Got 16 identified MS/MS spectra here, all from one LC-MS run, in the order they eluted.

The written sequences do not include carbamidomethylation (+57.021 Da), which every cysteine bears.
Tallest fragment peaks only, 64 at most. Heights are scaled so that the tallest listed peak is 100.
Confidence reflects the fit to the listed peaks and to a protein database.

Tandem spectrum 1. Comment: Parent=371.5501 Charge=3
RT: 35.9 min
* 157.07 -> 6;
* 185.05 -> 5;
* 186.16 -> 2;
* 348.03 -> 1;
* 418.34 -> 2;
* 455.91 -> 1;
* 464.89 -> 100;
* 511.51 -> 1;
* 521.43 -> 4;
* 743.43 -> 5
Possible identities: {"ALGKPIDEAAK": "fairly high"}
PTMs: none; Precursor neutral mass: 1111.628 Da
Labelled peaks:
mz,ion
157.07,a2+
185.05,b2+
418.34,y4+
464.89,y9++
521.43,y10++
743.43,y7+

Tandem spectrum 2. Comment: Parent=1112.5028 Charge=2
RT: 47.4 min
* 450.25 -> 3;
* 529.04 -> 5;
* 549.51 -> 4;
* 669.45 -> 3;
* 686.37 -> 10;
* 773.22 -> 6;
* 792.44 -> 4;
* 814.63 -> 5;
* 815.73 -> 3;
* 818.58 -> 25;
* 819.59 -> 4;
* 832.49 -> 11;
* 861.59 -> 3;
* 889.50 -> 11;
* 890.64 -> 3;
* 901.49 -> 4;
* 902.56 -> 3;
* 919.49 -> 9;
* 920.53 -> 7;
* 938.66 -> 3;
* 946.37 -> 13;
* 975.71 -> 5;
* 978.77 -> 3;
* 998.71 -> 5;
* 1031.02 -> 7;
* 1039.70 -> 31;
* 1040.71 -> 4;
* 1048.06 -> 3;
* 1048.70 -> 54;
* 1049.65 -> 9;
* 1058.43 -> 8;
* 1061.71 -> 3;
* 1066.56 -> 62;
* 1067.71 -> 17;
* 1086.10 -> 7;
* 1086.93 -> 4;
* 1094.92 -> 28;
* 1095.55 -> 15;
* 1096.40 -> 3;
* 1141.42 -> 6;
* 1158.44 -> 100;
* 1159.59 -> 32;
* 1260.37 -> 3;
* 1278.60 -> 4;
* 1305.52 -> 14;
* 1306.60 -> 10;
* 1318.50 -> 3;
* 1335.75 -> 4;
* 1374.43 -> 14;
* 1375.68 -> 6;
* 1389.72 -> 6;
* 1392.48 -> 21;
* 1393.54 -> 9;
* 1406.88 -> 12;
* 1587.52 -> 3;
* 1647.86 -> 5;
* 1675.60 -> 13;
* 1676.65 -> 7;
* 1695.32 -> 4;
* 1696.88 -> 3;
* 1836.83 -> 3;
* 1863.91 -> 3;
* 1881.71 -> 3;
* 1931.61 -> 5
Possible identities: {"WRGECEAGPDFSPSVCNKK": "high"}
PTMs: only the fixed ones; Precursor neutral mass: 2222.991 Da
Labelled peaks:
mz,ion
832.49,y7+
889.50,b7+
890.64,b7+ 13C
901.49,y8-H2O+
902.56,y8-H2O+ 13C
919.49,y8+
920.53,y8+ 13C
946.37,b8+
1039.70,b18++
1066.56,y9+
1067.71,y9+ 13C
1141.42,b10-NH3+
1158.44,b10+
1159.59,b10+ 13C
1278.60,y11+
1305.52,b11+
1306.60,b11+ 13C
1335.75,y12+
1374.43,b12-H2O+
1389.72,y13-NH3+
1392.48,b12+
1393.54,b12+ 13C
1406.88,y13+
1675.60,b15+
1676.65,b15+ 13C
1863.91,y17-H2O+
1881.71,y17+

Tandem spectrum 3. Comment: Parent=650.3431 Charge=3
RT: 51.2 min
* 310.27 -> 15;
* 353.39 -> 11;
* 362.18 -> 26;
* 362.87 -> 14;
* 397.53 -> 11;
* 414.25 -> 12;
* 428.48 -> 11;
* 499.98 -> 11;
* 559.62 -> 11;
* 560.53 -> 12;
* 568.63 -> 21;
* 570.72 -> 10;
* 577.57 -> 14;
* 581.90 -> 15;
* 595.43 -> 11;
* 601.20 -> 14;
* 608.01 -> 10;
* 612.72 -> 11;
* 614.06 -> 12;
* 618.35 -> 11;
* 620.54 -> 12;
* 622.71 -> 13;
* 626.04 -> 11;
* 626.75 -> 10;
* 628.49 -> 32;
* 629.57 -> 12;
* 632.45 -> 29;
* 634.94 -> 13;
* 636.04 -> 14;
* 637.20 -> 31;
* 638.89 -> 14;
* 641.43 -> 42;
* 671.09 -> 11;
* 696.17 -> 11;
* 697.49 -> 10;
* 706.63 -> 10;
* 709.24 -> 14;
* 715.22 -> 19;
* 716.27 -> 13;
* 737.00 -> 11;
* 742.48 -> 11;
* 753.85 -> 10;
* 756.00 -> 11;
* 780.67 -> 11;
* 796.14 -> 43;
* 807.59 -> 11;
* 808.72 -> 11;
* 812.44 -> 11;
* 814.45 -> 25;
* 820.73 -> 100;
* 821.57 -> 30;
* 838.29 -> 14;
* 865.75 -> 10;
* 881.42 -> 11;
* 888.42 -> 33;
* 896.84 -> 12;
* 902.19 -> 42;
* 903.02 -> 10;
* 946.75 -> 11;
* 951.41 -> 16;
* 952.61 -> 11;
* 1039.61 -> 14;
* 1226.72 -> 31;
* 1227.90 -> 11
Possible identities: {"RAAEGETVLALDQREYK": "high"}
PTMs: none; Precursor neutral mass: 1948.007 Da
Labelled peaks:
mz,ion
310.27,y2+
499.98,b10++
595.43,y4+
614.06,b12++ or b6+
715.22,b7+
756.00,b14++
814.45,b8+
820.73,b15++
838.29,y6+
896.84,y16++
902.19,b16++
951.41,y7+
1226.72,b12+
1227.90,b12+ 13C

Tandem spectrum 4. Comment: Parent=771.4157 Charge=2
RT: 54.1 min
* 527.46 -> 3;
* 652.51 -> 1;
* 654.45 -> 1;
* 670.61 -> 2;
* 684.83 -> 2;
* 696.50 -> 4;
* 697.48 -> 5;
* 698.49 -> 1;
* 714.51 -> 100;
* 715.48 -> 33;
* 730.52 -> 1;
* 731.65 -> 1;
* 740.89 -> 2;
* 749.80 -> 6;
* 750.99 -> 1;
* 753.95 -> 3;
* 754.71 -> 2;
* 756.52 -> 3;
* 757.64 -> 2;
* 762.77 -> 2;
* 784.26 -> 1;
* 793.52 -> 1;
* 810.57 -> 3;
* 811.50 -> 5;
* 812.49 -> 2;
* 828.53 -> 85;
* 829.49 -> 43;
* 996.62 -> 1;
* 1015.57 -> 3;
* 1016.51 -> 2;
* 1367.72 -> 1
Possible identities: {"VGTLRWDPATAQAR": "fairly high"}
PTMs: none; Precursor neutral mass: 1540.817 Da
Labelled peaks:
mz,ion
527.46,b5+
697.48,y7-NH3+
698.49,y7-NH3+ 13C
714.51,y7+
715.48,y7+ 13C
810.57,b7-H2O+
828.53,b7+
829.49,y8+
996.62,b9+
1015.57,y9+
1016.51,y9+ 13C

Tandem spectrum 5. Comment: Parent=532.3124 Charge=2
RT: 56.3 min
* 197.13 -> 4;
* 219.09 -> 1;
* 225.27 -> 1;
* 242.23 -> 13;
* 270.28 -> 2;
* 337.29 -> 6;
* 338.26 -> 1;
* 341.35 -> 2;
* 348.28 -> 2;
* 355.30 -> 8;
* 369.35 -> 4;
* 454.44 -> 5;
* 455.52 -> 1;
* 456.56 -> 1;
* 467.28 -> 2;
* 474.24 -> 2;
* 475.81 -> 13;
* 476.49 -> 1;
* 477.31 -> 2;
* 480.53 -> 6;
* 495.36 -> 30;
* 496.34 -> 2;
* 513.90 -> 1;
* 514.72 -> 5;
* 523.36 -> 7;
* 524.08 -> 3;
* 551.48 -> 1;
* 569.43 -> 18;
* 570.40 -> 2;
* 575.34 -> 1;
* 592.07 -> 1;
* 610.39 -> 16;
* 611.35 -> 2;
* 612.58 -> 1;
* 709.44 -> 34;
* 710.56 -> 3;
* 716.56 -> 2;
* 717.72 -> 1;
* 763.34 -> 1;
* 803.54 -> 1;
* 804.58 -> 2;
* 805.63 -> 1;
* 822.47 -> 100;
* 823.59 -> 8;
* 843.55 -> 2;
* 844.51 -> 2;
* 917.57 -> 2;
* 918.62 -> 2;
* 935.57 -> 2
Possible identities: {"LKLVDFSNK": "high"}
PTMs: none; Precursor neutral mass: 1062.610 Da
Labelled peaks:
mz,ion
242.23,b2+
337.29,b3-H2O+
355.30,b3+
454.44,b4+
455.52,b4+ 13C
475.81,y8++
495.36,y4+
496.34,y4+ 13C
523.36,prec-H2O++
569.43,b5+
570.40,b5+ 13C
610.39,y5+
611.35,y5+ 13C
709.44,y6+
710.56,y6+ 13C
822.47,y7+
823.59,y7+ 13C

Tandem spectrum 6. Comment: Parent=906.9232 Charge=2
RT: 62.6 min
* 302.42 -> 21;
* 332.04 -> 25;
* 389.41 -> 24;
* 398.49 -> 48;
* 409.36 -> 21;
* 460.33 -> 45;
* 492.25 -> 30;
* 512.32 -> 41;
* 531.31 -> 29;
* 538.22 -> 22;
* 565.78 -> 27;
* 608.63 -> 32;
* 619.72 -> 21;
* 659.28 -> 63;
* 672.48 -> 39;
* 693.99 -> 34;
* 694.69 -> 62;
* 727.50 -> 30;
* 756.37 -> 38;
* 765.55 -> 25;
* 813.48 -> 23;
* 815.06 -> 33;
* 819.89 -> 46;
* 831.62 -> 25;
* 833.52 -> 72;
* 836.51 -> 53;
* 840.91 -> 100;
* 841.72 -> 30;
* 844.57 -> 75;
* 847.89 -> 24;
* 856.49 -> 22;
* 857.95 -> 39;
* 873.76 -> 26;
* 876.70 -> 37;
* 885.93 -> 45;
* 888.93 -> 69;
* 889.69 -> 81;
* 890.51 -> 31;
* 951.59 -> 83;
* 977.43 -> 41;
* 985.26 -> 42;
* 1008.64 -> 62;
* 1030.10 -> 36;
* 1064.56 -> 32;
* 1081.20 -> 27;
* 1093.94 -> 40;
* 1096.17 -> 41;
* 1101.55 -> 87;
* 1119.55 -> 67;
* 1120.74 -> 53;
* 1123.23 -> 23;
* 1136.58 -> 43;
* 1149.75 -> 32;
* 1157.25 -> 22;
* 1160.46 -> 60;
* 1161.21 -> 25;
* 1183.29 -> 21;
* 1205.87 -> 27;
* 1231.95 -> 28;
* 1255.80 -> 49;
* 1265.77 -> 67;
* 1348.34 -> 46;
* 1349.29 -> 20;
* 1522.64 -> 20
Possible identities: {"EGFTLEQGDAASFAGNAK": "high"}
PTMs: none; Precursor neutral mass: 1811.832 Da
Labelled peaks:
mz,ion
389.41,y4+
460.33,y5+
531.31,b5-NH3+
765.55,y8+
836.51,y9+
844.57,b8-H2O+
951.59,y10+
977.43,b9+
1008.64,y11+
1101.55,b11-H2O+
1119.55,b11+
1120.74,b11+ 13C
1136.58,y12+
1265.77,y13+

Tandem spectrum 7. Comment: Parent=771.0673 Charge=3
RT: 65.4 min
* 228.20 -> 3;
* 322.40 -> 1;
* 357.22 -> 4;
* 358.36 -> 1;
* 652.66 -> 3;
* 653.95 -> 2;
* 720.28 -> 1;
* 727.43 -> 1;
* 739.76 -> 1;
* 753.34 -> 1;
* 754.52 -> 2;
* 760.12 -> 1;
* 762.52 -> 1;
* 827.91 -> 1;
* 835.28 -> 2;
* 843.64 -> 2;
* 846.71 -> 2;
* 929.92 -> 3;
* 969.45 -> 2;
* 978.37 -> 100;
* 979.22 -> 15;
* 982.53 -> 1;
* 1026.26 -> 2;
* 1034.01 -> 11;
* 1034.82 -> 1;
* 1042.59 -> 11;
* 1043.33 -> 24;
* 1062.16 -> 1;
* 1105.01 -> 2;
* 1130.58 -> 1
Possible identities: {"NLEPGDLDAVAKNADLATTSAPK": "fairly high"}
PTMs: none; Precursor neutral mass: 2310.180 Da
Labelled peaks:
mz,ion
228.20,b2+
357.22,b3+
358.36,b3+ 13C
652.66,y20+++
843.64,y17++
929.92,y19++
978.37,y20++
1042.59,y21++

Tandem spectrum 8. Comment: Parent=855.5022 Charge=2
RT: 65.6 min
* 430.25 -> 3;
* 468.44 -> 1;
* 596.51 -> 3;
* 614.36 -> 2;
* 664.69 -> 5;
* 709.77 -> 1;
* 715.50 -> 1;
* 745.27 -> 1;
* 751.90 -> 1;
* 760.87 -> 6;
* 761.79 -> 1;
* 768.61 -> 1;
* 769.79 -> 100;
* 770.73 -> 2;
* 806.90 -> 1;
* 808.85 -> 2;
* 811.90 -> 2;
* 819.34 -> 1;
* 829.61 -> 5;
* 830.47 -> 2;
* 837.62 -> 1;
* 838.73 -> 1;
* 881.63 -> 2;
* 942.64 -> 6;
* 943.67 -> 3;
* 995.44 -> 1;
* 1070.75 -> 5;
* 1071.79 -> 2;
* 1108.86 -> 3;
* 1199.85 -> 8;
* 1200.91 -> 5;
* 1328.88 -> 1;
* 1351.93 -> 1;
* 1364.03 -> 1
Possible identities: {"GDPLKEKLNTAIAAIR": "high"}
PTMs: none; Precursor neutral mass: 1708.990 Da
Labelled peaks:
mz,ion
430.25,y4+
596.51,y6-H2O+
614.36,y6+
664.69,y12++
769.79,y14++
829.61,y8+
830.47,y8+ 13C
942.64,y9+
943.67,y9+ 13C
1070.75,y10+
1071.79,y10+ 13C
1199.85,y11+
1200.91,y11+ 13C

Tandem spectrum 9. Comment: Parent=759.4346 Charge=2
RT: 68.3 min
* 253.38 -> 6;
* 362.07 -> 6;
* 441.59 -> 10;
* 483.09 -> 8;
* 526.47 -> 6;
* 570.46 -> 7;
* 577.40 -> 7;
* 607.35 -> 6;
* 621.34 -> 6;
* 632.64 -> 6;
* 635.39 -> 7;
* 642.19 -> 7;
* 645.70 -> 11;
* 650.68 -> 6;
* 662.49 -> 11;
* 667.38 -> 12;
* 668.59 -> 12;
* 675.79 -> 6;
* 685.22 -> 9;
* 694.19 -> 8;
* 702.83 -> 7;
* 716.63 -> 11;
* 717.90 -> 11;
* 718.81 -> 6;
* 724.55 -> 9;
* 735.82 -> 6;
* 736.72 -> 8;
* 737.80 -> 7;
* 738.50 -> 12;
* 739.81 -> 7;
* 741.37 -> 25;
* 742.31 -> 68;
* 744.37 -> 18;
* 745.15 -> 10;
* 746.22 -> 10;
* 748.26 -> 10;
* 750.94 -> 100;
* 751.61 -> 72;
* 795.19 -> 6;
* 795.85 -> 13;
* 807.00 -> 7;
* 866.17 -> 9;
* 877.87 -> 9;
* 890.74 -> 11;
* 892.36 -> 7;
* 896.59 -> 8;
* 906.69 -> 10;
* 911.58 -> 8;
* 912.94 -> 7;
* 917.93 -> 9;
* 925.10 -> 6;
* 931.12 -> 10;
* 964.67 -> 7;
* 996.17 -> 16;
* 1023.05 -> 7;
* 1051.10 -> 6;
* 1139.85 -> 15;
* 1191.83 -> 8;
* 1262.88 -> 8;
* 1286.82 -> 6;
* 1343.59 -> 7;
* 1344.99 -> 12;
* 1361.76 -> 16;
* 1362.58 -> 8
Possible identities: {"RVANLLQVSSAFGR": "high"}
PTMs: none; Precursor neutral mass: 1516.855 Da
Labelled peaks:
mz,ion
441.59,b4+
526.47,a5+
607.35,y6-NH3+
650.68,b6-NH3+
667.38,b6+
795.85,b7+
1139.85,b11+
1191.83,y11+
1262.88,y12+
1286.82,b12+
1361.76,y13+
1362.58,y13+ 13C

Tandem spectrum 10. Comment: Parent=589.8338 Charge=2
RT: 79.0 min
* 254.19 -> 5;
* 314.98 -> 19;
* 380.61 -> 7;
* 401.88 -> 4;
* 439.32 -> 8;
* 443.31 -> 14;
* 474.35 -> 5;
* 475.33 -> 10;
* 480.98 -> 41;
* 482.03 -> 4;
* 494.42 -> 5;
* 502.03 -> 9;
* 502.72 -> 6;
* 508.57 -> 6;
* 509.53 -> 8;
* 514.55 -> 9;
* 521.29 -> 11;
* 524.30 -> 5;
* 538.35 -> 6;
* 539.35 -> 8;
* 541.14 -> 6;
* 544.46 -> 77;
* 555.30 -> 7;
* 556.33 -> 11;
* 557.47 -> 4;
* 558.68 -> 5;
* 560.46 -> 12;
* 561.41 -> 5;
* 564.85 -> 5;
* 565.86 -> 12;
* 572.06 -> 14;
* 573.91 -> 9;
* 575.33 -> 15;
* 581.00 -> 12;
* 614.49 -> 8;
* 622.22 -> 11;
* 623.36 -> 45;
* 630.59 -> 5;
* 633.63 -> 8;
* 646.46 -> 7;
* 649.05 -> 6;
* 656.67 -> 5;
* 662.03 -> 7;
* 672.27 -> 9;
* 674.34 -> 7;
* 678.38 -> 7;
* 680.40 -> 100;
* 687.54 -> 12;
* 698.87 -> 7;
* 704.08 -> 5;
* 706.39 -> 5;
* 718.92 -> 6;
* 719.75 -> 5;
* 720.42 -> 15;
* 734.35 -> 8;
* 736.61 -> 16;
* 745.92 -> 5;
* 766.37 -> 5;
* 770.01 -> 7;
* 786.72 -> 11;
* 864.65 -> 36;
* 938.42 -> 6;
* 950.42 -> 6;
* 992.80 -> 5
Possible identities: {"NSLGAISTLFR": "fairly high"}
PTMs: none; Precursor neutral mass: 1177.653 Da
Labelled peaks:
mz,ion
314.98,b3+
443.31,b5+
538.35,b6-H2O+
539.35,b6-NH3+
556.33,b6+
557.47,b6+ 13C
581.00,prec-H2O++
623.36,y5+
736.61,y6+
864.65,y8+

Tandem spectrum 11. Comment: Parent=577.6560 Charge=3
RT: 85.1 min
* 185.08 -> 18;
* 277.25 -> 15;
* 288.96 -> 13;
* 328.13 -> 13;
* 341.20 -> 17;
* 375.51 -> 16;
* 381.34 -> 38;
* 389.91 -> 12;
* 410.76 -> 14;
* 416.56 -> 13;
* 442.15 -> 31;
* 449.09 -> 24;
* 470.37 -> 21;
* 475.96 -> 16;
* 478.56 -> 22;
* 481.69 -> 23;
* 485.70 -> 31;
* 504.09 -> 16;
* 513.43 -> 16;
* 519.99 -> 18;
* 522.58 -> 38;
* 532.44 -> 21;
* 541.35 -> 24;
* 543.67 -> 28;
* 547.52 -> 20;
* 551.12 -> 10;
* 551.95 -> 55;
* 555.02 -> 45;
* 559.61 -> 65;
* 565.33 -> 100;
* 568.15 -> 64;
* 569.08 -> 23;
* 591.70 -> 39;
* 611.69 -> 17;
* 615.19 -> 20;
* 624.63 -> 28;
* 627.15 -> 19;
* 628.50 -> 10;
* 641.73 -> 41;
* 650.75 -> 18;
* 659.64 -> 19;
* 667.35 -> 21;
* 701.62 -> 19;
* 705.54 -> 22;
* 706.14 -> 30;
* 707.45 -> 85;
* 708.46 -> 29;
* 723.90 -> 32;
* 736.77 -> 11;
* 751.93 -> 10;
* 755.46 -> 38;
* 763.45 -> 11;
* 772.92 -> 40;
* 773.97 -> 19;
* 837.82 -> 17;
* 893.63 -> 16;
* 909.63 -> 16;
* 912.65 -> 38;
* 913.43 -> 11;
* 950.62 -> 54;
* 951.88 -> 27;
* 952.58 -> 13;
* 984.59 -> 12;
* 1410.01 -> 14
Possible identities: {"ALLAAALTGELGQAEFR": "fairly high"}
PTMs: none; Precursor neutral mass: 1729.946 Da
Labelled peaks:
mz,ion
504.09,y9++ or b11-H2O++
522.58,y4+
532.44,b12-H2O++
541.35,b12++
624.63,b7+
705.54,b15++
707.45,y6+
708.46,y6+ 13C
893.63,b10-H2O+
1410.01,b15+

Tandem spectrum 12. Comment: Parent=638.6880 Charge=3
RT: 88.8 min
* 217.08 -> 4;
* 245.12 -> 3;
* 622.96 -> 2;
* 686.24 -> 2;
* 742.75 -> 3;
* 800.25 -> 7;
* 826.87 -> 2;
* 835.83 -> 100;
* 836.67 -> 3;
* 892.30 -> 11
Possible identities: {"MIADLEDVFILLHEKK": "fairly high"}
PTMs: none; Precursor neutral mass: 1913.042 Da
Labelled peaks:
mz,ion
217.08,a2+
245.12,b2+
686.24,y11++
742.75,y12++
800.25,y13++
835.83,y14++
892.30,y15++

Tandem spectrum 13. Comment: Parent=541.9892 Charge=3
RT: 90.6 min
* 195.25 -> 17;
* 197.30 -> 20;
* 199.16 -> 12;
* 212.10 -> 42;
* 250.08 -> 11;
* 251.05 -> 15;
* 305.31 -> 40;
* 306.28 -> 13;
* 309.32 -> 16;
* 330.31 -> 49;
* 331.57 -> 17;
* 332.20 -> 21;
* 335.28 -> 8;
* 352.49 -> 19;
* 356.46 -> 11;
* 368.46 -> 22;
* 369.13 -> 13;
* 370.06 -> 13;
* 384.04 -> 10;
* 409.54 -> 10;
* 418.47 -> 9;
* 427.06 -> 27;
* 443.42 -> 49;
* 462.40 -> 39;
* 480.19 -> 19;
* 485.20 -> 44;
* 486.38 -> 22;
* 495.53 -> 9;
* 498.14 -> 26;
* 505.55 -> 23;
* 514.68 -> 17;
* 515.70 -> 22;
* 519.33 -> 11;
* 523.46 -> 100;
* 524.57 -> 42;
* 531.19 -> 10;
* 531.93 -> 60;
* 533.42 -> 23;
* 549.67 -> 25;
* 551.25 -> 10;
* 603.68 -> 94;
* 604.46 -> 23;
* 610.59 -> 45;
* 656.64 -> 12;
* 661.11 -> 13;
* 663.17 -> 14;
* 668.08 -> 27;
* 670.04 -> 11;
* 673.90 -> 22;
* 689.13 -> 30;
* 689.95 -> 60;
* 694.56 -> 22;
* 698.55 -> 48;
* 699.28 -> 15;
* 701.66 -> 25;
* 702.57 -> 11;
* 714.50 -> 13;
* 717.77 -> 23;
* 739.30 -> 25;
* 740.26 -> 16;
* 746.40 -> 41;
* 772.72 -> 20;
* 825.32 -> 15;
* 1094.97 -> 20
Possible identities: {"NNPLATGAIAAVLLGTK": "high"}
PTMs: none; Precursor neutral mass: 1622.946 Da
Labelled peaks:
mz,ion
212.10,b2-NH3+
305.31,y3+
427.06,b9++
443.42,y9++
462.40,b10++
531.19,y5+
603.68,b13++
689.13,b15++
698.55,y15++
701.66,y7+
702.57,y7+ 13C
739.30,b8+

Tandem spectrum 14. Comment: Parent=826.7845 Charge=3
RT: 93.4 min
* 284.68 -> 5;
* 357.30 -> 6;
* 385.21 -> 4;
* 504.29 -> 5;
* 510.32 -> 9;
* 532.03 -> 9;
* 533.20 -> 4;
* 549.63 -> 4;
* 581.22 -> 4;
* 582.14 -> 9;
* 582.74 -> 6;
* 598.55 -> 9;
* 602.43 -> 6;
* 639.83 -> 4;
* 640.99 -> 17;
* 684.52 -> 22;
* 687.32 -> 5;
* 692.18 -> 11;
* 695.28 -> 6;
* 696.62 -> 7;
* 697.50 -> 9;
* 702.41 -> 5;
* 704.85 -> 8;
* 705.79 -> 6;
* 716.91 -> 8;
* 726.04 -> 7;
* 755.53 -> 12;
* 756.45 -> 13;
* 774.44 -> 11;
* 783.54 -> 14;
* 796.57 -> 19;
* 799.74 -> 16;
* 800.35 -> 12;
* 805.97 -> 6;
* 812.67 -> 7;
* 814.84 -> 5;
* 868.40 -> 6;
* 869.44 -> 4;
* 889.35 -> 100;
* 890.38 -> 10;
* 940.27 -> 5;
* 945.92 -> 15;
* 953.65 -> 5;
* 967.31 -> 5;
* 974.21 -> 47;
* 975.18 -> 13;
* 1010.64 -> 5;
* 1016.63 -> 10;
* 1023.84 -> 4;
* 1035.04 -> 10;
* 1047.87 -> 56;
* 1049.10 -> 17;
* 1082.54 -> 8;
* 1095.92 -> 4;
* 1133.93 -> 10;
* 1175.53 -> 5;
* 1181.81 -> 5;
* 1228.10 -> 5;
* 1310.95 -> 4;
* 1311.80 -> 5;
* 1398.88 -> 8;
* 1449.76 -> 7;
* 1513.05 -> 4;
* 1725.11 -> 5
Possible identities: {"LTGIM[Oxidation]GLGAGPLSLVSQIGDQIGHK": "fairly high"}
PTMs: oxidation on M5; Precursor neutral mass: 2477.332 Da
Labelled peaks:
mz,ion
385.21,b4+
532.03,b5+
533.20,b5+ 13C
582.14,y5+
697.50,y6+
702.41,b7+
755.53,y23+++
796.57,y15++
889.35,y18++
945.92,y19++
974.21,y20++
1047.87,y21++
1082.54,y10+

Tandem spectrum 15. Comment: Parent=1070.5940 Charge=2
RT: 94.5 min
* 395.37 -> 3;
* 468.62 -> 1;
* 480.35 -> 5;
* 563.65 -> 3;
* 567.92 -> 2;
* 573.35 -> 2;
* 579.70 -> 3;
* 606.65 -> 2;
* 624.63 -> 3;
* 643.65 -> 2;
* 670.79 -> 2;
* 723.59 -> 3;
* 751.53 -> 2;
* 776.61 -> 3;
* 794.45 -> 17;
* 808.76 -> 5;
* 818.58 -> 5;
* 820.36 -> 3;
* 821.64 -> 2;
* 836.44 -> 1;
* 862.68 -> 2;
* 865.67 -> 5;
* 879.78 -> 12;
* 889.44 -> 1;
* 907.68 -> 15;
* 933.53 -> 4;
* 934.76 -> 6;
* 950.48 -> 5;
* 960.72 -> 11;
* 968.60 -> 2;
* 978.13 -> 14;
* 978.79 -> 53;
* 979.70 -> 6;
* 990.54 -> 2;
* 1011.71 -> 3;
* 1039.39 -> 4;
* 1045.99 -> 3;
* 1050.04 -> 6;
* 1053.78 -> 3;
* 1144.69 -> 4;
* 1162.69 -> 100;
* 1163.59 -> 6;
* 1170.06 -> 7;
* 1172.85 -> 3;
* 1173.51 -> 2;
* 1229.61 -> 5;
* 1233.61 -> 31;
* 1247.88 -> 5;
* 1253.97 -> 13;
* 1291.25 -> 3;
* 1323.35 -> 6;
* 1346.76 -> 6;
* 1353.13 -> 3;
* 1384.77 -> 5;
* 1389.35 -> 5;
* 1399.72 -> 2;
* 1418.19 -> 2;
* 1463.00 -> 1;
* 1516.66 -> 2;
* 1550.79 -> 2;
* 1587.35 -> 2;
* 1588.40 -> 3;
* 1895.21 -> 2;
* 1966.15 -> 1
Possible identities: {"GIGVLLAGIIAPPNMGADYAAR": "fairly high"}
PTMs: none; Precursor neutral mass: 2139.173 Da
Labelled peaks:
mz,ion
480.35,y4+
624.63,b7+
723.59,y7+
776.61,b9-H2O+
794.45,y16++ or b9+
836.44,y8-H2O+
879.78,a10+
907.68,b10+
950.48,y9-H2O+
960.72,b11-H2O+
968.60,y9+
978.79,b11+
979.70,b11+ 13C
1144.69,y11-H2O+
1162.69,y11+
1163.59,y11+ 13C
1172.85,b13+
1233.61,y12+
1346.76,y13+
1966.15,b21+

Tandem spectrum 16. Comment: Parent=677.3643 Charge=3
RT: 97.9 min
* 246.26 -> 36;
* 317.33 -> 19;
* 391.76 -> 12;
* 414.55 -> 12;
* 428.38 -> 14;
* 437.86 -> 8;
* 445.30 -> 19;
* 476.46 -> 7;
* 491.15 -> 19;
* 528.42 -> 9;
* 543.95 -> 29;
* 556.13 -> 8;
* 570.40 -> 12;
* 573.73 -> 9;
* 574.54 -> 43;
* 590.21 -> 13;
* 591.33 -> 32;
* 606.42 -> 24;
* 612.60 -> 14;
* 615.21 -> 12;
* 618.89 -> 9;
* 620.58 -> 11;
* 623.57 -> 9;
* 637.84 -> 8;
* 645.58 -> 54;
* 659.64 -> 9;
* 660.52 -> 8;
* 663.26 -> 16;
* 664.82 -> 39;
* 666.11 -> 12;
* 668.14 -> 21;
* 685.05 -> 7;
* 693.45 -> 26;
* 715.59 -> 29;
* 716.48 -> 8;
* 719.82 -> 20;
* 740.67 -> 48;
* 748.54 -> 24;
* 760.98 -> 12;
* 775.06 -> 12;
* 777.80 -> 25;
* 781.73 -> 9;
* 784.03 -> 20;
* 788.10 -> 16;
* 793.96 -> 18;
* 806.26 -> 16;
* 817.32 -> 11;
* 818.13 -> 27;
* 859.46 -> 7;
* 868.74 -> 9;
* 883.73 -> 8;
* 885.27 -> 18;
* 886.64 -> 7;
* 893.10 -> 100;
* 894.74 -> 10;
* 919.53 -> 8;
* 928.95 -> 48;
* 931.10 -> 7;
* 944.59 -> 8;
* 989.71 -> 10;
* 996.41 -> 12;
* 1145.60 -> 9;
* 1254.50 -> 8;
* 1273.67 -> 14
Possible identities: {"SGNMSLGVNLLSVLAEQAAR": "fairly high"}
PTMs: none; Precursor neutral mass: 2029.071 Da
Labelled peaks:
mz,ion
246.26,y2+
317.33,y3+
428.38,y4-NH3+
445.30,y4+
543.95,b11++
574.54,y5+
590.21,b6+
645.58,y6+
693.45,b14++
777.80,y15++
886.64,y17++
893.10,b18++
928.95,b19++
944.59,y9+

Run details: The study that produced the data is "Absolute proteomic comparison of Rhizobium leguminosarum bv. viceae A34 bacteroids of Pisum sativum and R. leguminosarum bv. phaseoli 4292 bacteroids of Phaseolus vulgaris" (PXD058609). Bacteroid proteomes of near isogenic Rhizobium leguminosarum strains were compared between pea nodules (bv. viciae A34) and common bean nodules (bv. phaseoli 4292). Absolute protein abundance was measured with a Hi3 spike-in standard, using three biological replicates each run three times. Sample details: material: root nodule bacteroids. The protease used was trypsin. The mass spectrometer used was LTQ Orbitrap, with CID as the fragmentation method. Fragment m/z values are accurate only to about 0.5.